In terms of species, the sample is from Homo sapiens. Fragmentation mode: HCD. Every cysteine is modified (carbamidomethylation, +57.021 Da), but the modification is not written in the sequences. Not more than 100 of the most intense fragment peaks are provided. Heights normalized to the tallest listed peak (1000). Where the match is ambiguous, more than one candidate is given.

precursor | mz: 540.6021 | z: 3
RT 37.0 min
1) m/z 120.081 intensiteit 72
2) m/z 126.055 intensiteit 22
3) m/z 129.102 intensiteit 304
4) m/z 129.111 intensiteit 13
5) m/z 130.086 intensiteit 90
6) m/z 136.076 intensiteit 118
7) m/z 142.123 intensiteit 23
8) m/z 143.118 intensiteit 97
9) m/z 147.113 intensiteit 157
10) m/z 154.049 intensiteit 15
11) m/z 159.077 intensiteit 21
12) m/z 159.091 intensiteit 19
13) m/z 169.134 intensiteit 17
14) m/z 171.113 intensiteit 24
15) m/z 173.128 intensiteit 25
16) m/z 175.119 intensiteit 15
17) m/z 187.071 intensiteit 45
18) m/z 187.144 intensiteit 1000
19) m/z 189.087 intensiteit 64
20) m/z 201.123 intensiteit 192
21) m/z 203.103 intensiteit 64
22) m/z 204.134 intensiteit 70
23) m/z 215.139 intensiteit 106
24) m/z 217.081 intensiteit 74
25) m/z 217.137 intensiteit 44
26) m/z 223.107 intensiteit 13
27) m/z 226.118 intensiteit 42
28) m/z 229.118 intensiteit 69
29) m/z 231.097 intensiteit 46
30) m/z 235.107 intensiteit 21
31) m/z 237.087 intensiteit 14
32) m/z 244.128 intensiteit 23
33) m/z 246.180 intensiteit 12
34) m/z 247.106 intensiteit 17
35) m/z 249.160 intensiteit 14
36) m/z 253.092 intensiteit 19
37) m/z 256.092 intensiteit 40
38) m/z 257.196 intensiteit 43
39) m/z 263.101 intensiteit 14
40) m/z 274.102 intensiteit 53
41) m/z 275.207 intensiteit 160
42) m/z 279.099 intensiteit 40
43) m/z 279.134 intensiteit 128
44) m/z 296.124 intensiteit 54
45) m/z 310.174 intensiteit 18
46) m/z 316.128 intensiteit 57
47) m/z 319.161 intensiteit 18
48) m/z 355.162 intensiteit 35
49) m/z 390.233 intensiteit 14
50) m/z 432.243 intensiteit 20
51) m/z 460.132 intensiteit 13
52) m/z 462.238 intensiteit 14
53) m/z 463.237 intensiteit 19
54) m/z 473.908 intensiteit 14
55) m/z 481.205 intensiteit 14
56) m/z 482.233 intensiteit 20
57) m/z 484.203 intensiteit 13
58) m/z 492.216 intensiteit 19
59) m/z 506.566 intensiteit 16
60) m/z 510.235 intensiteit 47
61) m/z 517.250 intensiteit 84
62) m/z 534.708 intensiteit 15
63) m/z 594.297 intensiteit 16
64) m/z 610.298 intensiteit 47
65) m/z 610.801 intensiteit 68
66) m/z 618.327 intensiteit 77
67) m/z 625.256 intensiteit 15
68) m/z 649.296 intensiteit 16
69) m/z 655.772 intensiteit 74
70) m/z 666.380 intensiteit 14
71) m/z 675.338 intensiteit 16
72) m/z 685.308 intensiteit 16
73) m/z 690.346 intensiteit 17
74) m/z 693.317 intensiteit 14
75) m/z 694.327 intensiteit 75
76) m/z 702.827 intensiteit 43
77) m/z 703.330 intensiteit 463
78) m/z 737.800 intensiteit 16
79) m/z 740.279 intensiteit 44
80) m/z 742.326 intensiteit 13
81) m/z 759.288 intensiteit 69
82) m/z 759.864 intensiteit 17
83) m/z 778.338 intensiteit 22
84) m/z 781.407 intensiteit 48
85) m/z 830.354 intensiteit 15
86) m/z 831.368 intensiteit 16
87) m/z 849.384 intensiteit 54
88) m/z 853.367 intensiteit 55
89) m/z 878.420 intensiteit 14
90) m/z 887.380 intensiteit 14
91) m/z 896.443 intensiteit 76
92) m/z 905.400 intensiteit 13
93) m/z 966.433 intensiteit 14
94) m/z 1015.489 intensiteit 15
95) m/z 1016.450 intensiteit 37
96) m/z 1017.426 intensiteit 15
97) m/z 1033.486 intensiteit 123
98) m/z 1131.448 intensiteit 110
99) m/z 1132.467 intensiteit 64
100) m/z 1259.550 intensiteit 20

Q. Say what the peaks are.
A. y1 (147.113) | y2 (275.207) | y3 (390.233) | y5 (666.380) | y6 (781.407) | y8 (1033.486) | y8++ (517.250) | y10++ (610.298) | y12++ (703.330) | b2 (215.139) | y1-H2O (129.102) | y1-NH3 (130.086) | y2-H2O (257.196) | y7-H2O (878.420) | y8-H2O (1015.489) | y12-H2O++ (694.327) | a2 (187.144) | internal-IG-CO (143.118) | internal-GE-CO (159.077) | internal-IG (171.113) | internal-GE (187.071) | internal-ES-CO (189.087) | internal-DL-CO (201.123) | internal-ES (217.081) | internal-DL (229.118) | internal-DK (244.128) | internal-HD (253.092) | internal-GES-H2O (256.092) | internal-GES (274.102) | internal-YD (279.099) | internal-HDDL (481.205) | Y immonium (136.076) | y10++ isotope (610.801)

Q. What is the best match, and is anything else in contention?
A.
1. TIGESVHDDLYDKK (0.99)

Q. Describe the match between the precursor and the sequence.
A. Taking 540.6019 as the calculated m/z, the error equals +0.4 ppm.

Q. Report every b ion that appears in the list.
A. b2.